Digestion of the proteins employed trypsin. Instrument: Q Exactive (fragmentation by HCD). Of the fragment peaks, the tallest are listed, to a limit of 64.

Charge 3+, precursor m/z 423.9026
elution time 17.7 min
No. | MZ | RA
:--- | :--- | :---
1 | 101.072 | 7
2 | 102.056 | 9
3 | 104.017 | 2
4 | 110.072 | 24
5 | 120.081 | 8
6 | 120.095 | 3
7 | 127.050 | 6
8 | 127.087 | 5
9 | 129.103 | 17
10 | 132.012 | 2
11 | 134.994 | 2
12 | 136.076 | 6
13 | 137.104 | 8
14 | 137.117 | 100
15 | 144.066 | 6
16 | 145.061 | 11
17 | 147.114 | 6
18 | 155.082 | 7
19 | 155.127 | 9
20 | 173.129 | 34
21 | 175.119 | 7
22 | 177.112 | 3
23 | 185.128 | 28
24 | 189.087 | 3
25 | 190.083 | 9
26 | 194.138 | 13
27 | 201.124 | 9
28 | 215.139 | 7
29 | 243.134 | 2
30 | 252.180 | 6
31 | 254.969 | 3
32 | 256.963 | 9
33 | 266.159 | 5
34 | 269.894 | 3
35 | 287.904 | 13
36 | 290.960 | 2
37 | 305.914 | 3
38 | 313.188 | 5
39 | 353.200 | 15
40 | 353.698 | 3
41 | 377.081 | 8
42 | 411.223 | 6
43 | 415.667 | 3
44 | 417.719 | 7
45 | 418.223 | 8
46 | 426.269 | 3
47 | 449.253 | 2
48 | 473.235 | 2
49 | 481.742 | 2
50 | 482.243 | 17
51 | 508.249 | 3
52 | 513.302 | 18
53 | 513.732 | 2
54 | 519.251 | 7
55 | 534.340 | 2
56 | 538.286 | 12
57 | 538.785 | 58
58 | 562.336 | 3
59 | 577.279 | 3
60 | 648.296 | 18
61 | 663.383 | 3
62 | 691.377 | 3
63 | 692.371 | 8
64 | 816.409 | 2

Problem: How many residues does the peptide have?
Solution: 10 amino acid residues.

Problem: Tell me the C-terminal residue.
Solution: R, arginine.

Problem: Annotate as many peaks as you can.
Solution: y8++ = 538.785; y1 = 185.128; y7++ = 482.243; y5++ = 353.200; b2 = 194.138; immonium E = 102.056; precursor-NH3+++ = 418.223; y6++ = 417.719; immonium Q = 101.072; y3 = 411.223; b2-NH3 = 177.112; y7-H2O++ = 473.235

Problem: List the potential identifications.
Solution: GK(+8.01)LEEQR(+10.01)PER(+10.01)
Est. probability: 99%
Next best: n/a

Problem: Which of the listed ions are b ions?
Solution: b2.

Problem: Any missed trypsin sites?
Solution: No missed sites.

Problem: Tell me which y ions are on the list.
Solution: y1, y3, y5, y6, y7 and y8.

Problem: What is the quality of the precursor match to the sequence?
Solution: The m/z should be 423.9017 in theory, so the error is +2.2 ppm.